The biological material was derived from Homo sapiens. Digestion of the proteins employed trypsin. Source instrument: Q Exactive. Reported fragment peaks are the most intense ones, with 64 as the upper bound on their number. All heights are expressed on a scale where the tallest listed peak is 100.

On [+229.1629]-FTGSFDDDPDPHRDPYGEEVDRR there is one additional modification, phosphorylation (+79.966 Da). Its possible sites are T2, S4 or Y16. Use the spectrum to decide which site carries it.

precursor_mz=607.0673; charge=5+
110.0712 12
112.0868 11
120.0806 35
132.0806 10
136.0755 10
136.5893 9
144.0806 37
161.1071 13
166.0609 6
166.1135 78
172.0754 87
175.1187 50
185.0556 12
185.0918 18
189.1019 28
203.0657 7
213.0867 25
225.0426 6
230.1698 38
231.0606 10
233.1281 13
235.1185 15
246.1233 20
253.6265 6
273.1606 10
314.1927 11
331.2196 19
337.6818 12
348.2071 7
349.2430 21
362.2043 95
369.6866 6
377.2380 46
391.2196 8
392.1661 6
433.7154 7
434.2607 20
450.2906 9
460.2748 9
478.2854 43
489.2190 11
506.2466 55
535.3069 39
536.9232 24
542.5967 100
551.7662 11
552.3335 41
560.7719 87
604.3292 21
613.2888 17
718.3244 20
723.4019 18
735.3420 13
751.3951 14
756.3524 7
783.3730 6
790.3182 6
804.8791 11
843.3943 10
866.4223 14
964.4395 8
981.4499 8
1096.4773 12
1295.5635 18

Agreement with b2+ at 478.2854 and b3+ at 535.3069 is found for S4 but not for T2. Evidence: y13+++ at 542.5967, y9++ at 560.7719 and y15+++ at 613.2888. Fits S4. Does not fit Y16. The site of modification is S4; the peptide is [+229.1629]-FTGS[+79.9663]FDDDPDPHRDPYGEEVDRR.

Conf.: high
Assigned peaks:
* 110.07 = imm. H
* 112.09 = imm. R-NH3
* 120.08 = imm. F
* 136.08 = imm. Y
* 166.11 = y2++
* 175.12 = y1+
* 185.09 = int DP-CO
* 203.07 = int DD-CO
* 213.09 = int DP
* 230.17 = tag ion
* 231.06 = int DD
* 235.12 = int PH
* 273.16 = y4++
* 314.19 = y2-NH3+
* 331.22 = y2+
* 337.68 = y5++
* 349.24 = a1+
* 377.24 = b1+
* 391.22 = int PHR
* 450.29 = a2+
* 460.27 = b2-H2O+
* 478.29 = b2+
* 506.25 = int DPHR
* 535.31 = b3+
* 542.60 = y13+++
* 551.77 = y9-H2O++
* 560.77 = y9++
* 604.33 = b4-H3PO4+
* 613.29 = y15+++
* 718.32 = int PDPHRD
* 751.40 = b5-H3PO4+
* 756.35 = y12-NH3++
* 804.88 = y13-NH3++
* 843.39 = y7-NH3+
* 866.42 = b6-H3PO4+
* 981.45 = b7-H3PO4+
* 1096.48 = b8-H3PO4+